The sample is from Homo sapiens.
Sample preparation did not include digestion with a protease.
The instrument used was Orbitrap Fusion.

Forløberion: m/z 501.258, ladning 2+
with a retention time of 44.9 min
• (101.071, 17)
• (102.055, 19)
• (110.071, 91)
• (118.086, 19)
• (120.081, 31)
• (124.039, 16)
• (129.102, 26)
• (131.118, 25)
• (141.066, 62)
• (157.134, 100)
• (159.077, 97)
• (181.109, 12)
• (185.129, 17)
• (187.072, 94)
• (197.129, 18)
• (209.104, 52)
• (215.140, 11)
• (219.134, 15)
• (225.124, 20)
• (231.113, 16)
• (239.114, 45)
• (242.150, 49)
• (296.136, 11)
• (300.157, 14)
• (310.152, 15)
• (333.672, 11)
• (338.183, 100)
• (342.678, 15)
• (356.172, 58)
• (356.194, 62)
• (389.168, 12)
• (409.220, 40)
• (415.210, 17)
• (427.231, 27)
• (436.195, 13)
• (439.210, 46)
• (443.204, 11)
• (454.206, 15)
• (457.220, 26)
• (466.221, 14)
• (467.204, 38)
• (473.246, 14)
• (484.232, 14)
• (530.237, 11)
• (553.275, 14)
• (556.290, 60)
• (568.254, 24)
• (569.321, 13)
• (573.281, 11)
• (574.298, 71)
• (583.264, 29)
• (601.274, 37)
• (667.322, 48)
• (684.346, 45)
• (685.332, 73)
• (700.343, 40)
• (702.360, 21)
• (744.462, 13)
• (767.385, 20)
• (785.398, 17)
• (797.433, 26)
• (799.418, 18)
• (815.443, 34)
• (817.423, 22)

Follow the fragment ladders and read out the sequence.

The precursor ion (m/z 501.258, charge 2+) has a neutral mass of 1000.501 Da.

For the y series, read from the C-terminus and start from water plus a proton (19.018):
y1 118.086: +99.068 = V
y2 219.134: +101.048 = T
y3 356.194: +137.060 = H
y4 427.231: +71.037 = A
y5 574.298: +147.067 = F
y6 702.360: +128.062 = Q
y7 815.443: +113.083 = L/I
Remaining mass between the last y ion and MH+: 186.07 = a gap, perhaps W, or A + D, or E + G

Reading from the N-terminal end, the b series starts at a proton (1.007):
b? 187.072: +186.065 = a gap, perhaps W, or A + D, or E + G
b? 300.157: +113.085 = L/I

Combined: <186.065>LQFAHTV. These steps give only the mass of each gap. Mass does not tell L from I, so L stands for either.

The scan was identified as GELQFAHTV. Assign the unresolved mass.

GE weighs 186.064, for the gap of 186.065.
Peptide mass: 1000.498 Da (calculated).

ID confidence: secure
Peak annotations: 101.071 [immonium Q], 102.055 [immonium E], 110.071 [immonium H], 118.086 [y1], 120.081 [immonium F], 159.077 [a2], 181.109 [int(AH-CO)], 187.072 [b2], 209.104 [int(AH)], 219.134 [y2], 239.114 [int(HT)], 242.150 [int(LQ)], 300.157 [b3], 310.152 [int(AHT)], 338.183 [y3-H2O], 342.678 [y6-H2O++], 356.172 [int(FAH)], 356.194 [y3], 409.220 [y4-H2O], 427.231 [y4], 457.220 [int(FAHT)], 484.232 [int(QFAH)], 556.290 [y5-H2O], 574.298 [y5], 684.346 [y6-H2O], 685.332 [y6-NH3], 702.360 [y6], 797.433 [y7-H2O], 815.443 [y7]